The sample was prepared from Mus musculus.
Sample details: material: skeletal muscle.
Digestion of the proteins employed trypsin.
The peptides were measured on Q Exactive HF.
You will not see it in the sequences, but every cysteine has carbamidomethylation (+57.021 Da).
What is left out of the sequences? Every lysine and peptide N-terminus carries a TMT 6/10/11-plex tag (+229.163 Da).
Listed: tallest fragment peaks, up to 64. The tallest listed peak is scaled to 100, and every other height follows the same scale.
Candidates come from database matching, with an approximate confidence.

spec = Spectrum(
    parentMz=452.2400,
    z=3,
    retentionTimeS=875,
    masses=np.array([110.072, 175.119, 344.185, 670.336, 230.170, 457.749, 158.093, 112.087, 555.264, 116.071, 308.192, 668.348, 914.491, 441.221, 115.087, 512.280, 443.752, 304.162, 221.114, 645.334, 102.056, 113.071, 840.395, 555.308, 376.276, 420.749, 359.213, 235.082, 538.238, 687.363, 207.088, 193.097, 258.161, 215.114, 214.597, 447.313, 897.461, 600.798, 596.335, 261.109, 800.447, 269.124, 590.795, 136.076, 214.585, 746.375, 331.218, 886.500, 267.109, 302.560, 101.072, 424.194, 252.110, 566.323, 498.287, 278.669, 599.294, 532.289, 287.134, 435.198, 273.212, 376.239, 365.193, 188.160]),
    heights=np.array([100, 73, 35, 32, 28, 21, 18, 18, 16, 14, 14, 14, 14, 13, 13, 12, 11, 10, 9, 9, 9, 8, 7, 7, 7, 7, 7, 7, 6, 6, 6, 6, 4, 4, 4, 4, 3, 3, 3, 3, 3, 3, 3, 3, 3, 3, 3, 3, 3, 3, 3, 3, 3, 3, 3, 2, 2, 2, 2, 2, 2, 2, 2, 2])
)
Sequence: ERGDINHER
Probability correct: 99%
Close rivals: none
PTMs: only the fixed ones | Molecular formula: C52[13C]4H92N19[15N]O19 | Theoretical neutral mass: 1353.6952 Da | Error: +2.2 ppm | Matched intensity: 74% | Backbone bonds with an ion: 7 of 8 | Observed mass: 1353.698 Da | Order taken from the database: G3-D4
Peak labels: immonium E 102.056, immonium H 110.072, immonium R-NH3 112.087, y1-NH3 158.093, y1 175.119, y3^2 221.114, cleaved tag 230.170, internal-NH 252.110, b2^2 258.161, internal-HE 267.109, y2-NH3 287.134, y2 304.162, a1 331.218, b4^2 344.185, b1 359.213, internal-INH 365.193, y3-NH3 424.194, y3 441.221, b6^2 457.749, b2-NH3 498.287, y4-NH3 538.238, y4 555.264, b3-NH3 555.308, b8^2 590.795, y5 668.348, b4-NH3 670.336, b4 687.363, b5 800.447, y7 840.395, a6 886.500, b6-NH3 897.461, b6 914.491